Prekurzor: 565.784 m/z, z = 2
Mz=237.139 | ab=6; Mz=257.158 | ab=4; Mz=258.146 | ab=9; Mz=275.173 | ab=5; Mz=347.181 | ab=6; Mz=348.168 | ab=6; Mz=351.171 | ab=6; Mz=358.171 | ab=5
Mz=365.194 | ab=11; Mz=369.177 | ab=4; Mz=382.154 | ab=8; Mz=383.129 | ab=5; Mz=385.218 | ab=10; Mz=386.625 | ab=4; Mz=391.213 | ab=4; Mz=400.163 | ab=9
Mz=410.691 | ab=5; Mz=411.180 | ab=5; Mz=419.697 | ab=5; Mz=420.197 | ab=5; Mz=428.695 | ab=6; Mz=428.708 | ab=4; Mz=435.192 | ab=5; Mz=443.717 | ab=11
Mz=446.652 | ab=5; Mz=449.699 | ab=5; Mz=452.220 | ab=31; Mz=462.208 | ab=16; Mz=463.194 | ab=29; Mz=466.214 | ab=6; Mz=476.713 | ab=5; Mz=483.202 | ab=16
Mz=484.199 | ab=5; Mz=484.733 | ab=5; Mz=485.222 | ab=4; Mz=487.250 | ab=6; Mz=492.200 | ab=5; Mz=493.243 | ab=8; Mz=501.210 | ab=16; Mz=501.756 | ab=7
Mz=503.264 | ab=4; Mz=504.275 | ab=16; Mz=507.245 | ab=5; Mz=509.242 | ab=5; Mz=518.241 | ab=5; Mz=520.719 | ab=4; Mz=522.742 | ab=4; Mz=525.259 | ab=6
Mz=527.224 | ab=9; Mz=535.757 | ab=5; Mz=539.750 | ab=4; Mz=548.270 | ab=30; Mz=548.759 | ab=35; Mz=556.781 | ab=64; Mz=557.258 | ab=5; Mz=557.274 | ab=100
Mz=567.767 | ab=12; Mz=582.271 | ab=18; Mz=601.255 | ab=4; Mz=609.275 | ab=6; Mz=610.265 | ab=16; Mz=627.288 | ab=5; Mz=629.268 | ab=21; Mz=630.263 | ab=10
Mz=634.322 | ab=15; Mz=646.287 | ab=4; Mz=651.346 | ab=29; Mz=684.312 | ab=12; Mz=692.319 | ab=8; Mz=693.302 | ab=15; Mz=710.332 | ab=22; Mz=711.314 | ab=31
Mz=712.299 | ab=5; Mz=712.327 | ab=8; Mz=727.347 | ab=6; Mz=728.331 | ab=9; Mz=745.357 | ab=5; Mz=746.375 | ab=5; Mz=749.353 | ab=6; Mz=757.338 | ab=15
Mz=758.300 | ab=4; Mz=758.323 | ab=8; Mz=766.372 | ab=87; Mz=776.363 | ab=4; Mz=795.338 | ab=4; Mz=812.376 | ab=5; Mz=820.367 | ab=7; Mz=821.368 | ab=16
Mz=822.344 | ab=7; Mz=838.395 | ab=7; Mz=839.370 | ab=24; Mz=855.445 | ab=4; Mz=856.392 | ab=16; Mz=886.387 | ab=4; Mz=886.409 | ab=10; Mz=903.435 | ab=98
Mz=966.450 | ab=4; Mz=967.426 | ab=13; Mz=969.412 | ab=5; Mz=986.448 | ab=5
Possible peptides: {"QVHDFTQQK": "very high, 99%"}
PTMs: none
Neutral mass: 1129.553 Da
Labelled peaks: [(557.274, "precursor-NH3^2+"), (903.435, "y7"), (766.372, "y6"), (556.781, "precursor-H2O^2+"), (452.220, "y7^2+"), (711.314, "b6-NH3"), (651.346, "y5"), (463.194, "b4-NH3"), (839.370, "b7-NH3"), (710.332, "b6-H2O"), (504.275, "y4"), (501.210, "internal-HDFT"), (856.392, "b7"), (610.265, "b5-NH3"), (462.208, "b4-H2O"), (634.322, "y5-NH3"), (967.426, "b8-NH3"), (365.194, "b3"), (886.409, "y7-NH3"), (385.218, "y3-H2O"), (728.331, "b6"), (400.163, "internal-HDF"), (258.146, "y2-NH3"), (493.243, "y8-NH3^2+"), (501.756, "y8^2+"), (838.395, "b7-H2O"), (609.275, "b5-H2O"), (487.250, "y4-NH3"), (347.181, "b3-H2O"), (749.353, "y6-NH3"), (348.168, "b3-NH3"), (428.695, "b7^2+"), (627.288, "b5"), (275.173, "y2"), (419.697, "b7-H2O^2+"), (358.171, "internal-TQQ"), (966.450, "b8-H2O"), (257.158, "y2-H2O")]

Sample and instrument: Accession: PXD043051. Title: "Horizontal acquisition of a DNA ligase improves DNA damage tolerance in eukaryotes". The sample was prepared from Adineta vaga. Sample conditions: material: whole animal soluble protein extract. The protein sample was treated with trypsin for digestion. Measurements were performed with timsTOF Pro as the instrument.